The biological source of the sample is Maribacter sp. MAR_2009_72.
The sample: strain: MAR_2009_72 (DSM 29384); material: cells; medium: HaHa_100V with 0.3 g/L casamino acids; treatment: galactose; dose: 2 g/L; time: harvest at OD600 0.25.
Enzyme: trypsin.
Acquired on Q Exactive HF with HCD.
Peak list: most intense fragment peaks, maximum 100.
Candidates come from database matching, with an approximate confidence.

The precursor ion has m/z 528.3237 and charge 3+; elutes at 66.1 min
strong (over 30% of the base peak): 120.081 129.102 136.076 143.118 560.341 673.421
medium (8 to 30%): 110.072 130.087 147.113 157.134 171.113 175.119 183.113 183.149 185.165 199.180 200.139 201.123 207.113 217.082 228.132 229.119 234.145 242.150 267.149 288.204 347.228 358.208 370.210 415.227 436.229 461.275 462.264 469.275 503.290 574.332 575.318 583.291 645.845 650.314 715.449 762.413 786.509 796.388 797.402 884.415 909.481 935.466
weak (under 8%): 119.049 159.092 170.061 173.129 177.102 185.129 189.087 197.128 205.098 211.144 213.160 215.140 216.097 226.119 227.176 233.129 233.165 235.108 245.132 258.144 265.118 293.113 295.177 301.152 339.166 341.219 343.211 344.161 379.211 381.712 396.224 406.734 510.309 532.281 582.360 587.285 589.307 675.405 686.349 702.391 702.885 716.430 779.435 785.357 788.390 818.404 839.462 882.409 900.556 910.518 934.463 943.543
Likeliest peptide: IQQVLTNLLVNSIK (confident)
Modifications: none
Chemical formula: C71H127N19O21
Theoretical neutral mass: 1581.9454 Da
Error: +2.4 ppm
Backbone bonds with an ion: 11 of 13
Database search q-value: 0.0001
Observed mass: 1581.949 Da
Residues the ladder does not order: I1-Q2, S12-I13
Identified fragments: y1 at 147.11, y3 at 347.23, y4 at 461.28, y5 at 560.34, y6 at 673.42, y7 at 786.51, y8 at 900.56, b2 at 242.15, b3 at 370.21, b4 at 469.28, b5 at 582.36, y1-H2O at 129.10, y1-NH3 at 130.09, b7-H2O at 779.44, internal-VNS at 301.15, internal-QVL at 341.22